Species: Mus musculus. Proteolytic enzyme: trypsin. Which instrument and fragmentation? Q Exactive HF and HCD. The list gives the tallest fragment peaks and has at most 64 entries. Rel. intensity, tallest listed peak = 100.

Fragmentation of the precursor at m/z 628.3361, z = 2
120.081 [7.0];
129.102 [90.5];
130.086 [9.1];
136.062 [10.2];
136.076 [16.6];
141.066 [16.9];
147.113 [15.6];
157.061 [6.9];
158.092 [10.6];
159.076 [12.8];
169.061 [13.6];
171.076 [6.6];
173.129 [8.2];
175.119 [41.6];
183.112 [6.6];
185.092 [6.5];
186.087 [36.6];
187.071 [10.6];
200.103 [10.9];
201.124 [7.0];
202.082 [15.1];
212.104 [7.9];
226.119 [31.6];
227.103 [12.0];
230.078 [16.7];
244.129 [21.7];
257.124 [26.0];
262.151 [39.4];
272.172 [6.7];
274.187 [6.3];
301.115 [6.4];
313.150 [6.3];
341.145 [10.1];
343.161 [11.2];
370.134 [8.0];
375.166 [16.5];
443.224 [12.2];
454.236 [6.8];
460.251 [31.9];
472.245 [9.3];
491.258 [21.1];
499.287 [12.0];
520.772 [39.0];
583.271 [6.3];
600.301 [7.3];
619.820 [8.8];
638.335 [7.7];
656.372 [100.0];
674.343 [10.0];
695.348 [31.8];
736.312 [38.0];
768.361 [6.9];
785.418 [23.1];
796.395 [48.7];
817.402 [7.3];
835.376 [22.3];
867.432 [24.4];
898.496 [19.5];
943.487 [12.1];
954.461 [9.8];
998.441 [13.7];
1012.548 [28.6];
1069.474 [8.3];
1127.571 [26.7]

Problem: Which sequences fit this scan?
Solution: KN(+0.98)NLEPVPSTR, 0.99

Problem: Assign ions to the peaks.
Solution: 158.092 (y(1)-NH3); 175.119 (y(1)); 226.119 (b(2)-H2O); 227.103 (b(2)-NH3); 244.129 (b(2)); 341.145 (b(3)-NH3); 343.161 (internal N(+0.98)NL); 443.224 (y(4)-NH3); 454.236 (b(4)-NH3); 460.251 (y(4)); 583.271 (b(5)-NH3); 600.301 (b(5)); 619.820 (precursor-NH3^2); 656.372 (y(6)); 785.418 (y(7)); 898.496 (y(8)); 1012.548 (y(9)); 1127.571 (y(10))

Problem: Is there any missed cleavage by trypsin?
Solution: Cleavage did not occur after K1; the total is 1.

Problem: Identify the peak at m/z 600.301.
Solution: Peak at m/z 600.301, assigned b(5): the first 5 residues (KNNLE), charge 1+.

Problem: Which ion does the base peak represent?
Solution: mz=656.372; ion=y(6); description=the last 6 residues (PVPSTR), charge 1+